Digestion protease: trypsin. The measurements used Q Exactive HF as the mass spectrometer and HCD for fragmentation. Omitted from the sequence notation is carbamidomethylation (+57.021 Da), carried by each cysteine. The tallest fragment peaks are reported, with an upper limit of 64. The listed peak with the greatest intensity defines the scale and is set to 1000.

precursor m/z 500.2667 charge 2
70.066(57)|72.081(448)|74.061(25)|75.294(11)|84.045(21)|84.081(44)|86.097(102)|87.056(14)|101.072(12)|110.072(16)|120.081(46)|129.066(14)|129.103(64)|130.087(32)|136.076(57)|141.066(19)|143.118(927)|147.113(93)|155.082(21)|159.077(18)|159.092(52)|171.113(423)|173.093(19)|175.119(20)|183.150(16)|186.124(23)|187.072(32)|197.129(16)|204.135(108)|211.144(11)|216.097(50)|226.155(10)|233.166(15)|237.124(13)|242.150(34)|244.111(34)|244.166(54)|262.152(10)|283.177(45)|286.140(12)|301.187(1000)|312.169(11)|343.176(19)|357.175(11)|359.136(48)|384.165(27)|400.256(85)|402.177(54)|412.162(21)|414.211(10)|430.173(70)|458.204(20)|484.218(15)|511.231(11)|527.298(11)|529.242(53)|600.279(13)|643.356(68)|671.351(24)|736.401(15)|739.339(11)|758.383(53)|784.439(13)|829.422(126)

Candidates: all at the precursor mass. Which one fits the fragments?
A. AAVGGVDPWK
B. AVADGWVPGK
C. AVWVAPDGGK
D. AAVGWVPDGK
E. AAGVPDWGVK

Option B: AVADGWVPGK. A count of matched b and y ions gives 3 for A, 11 for B, 6 for C, 4 for D and 1 for E.

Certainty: very high
Ions assigned: imm P 70.07; imm V 72.08; imm K-NH3 84.08; y1-H2O 129.10; y1-NH3 130.09; a2 143.12; y1 147.11; PG internal 155.08; AD-CO internal 159.08; imm W 159.09; b2 171.11; y2-H2O 186.12; AD internal 187.07; VP internal 197.13; y2 204.14; b3 242.15; y3-H2O 283.18; VAD internal 286.14; y3 301.19; GWV internal 343.18; b4 357.18; DGW internal 359.14; y4 400.26; ADGW internal 430.17; DGWV internal 458.20; b6 600.28; y6 643.36; y7 758.38; y8 829.42